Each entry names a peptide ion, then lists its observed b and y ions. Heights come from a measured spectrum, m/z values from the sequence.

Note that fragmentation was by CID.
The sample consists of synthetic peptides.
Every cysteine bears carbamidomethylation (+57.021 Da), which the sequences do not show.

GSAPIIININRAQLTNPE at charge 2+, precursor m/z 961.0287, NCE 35
313.151 (2%)[b4] 359.156 (17%)[y3] 426.235 (3%)[b5] 460.204 (10%)[y4]
521.767 (5%)[y9^2+] 539.319 (4%)[b6] 573.288 (17%)[y5] 575.341 (2%)[b11^2+]
578.309 (1%)[y10^2+] 635.331 (2%)[y11^2+] 652.403 (6%)[b7] 674.888 (7%)[b13^2+]
691.873 (1%)[y12^2+] 701.346 (13%)[y6] 731.430 (11%)[b14^2+] 748.415 (2%)[y13^2+]
766.446 (5%)[b8] 772.384 (16%)[y7] 781.954 (12%)[b15^2+] 804.957 (2%)[y14^2+]
838.976 (100%)[b16^2+] 853.483 (14%)[y15^2+] 879.530 (12%)[b9] 887.502 (17%)[b17^2+]
889.002 (7%)[y16^2+] 928.485 (8%)[y8] 932.518 (1%)[y17^2+] 993.573 (4%)[b10]
1042.528 (19%)[y9] 1149.674 (20%)[b11] 1155.612 (6%)[y10] 1220.711 (27%)[b12]
1269.655 (24%)[y11] 1348.770 (50%)[b13] 1382.739 (11%)[y12] 1461.854 (40%)[b14]
1495.823 (5%)[y13] 1562.901 (45%)[b15] 1676.944 (52%)[b16]

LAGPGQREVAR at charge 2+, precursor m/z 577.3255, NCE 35
175.119 (31%)[y1] 185.128 (6%)[b2] 242.150 (4%)[b3] 246.156 (12%)[y2]
340.696 (4%)[b7^2+] 345.224 (56%)[y3] 408.228 (2%)[y7^2+] 454.751 (15%)[b9^2+]
456.754 (46%)[y8^2+] 474.267 (25%)[y4] 485.265 (67%)[y9^2+] 490.270 (8%)[b10^2+]
520.783 (29%)[y10^2+] 524.283 (4%)[b6] 630.368 (4%)[y5] 680.384 (17%)[b7]
809.426 (67%)[b8] 908.495 (23%)[b9] 969.522 (2%)[y9] 979.532 (100%)[b10]

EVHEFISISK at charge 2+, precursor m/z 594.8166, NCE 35
234.145 (7%)[y2] 347.229 (2%)[y3] 366.177 (8%)[b3] 434.261 (14%)[y4]
478.248 (2%)[b8^2+] 480.761 (100%)[y8^2+] 495.220 (5%)[b4] 530.295 (18%)[y9^2+]
547.345 (7%)[y5] 642.288 (3%)[b5] 694.413 (21%)[y6] 755.372 (6%)[b6]
823.456 (28%)[y7] 842.404 (2%)[b7] 955.488 (2%)[b8] 960.515 (9%)[y8]
1042.520 (3%)[b9]

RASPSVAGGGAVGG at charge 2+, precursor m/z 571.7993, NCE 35
232.129 (3%)[y3] 315.178 (3%)[b3] 420.720 (4%)[b10^2+] 456.238 (33%)[b11^2+]
474.231 (5%)[y7] 499.262 (1%)[b5] 505.773 (100%)[b12^2+] 534.283 (40%)[b13^2+]
545.268 (8%)[y8] 598.331 (8%)[b6] 669.368 (8%)[b7] 726.389 (2%)[b8]
783.411 (2%)[b9] 828.421 (4%)[y11] 840.432 (1%)[b10] 911.469 (22%)[b11]
1010.538 (1%)[b12]